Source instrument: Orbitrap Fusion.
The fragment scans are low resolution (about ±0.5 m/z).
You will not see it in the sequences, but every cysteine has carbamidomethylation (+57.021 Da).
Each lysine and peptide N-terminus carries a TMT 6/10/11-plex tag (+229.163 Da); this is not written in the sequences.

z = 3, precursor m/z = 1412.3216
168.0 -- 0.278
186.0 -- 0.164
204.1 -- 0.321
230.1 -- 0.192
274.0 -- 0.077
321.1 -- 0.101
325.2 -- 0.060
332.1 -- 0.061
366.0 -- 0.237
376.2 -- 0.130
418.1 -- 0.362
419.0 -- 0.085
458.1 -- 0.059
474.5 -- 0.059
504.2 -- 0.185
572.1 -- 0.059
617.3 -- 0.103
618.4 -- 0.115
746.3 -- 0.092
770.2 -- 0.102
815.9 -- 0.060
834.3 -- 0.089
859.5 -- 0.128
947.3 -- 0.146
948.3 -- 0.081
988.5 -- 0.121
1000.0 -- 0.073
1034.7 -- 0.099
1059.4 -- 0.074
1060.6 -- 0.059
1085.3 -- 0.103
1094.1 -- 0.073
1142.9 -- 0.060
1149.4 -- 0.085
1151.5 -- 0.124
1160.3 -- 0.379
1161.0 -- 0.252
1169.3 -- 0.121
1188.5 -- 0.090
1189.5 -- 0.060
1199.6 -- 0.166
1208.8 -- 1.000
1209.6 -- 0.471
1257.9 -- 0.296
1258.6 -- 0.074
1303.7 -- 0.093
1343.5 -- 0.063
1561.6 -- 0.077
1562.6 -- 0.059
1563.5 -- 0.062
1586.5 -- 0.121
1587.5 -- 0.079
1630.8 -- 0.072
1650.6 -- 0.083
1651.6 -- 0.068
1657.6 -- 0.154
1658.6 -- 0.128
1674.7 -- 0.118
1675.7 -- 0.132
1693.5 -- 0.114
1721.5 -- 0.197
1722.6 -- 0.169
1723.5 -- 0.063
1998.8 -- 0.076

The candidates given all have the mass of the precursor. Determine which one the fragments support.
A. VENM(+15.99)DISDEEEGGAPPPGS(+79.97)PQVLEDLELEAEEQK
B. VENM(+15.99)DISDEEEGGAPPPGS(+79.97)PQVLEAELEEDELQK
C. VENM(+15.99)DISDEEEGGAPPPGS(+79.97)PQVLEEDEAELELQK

Answer: C

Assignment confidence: 99%
Fragment annotation: y1 at 376.2, y2 at 504.2, y3 at 617.3, y4 at 746.3, y5 at 859.5, y6 at 988.5, y7 at 1059.4, y8 at 1188.5, y9 at 1303.7, y11 at 1561.6, y12 at 1674.7, y15 at 1998.8, y15(2+) at 1000.0, y20(2+) at 1257.9, b2 at 458.1, b3 at 572.1, b5 at 834.3, b5(2+) at 418.1, b6 at 947.3, b8 at 1149.4, b13 at 1650.6, y18-H2O(2+) at 1151.5, y18(2+) or y19-H3PO4(2+) at 1160.3, y19(2+) or y20-H3PO4(2+) at 1208.8, b6 iso1 at 948.3, y7 iso1 at 1060.6, y8 iso1 at 1189.5, y11 iso1 at 1562.6, b13 iso1 at 1651.6, y12 iso1 at 1675.7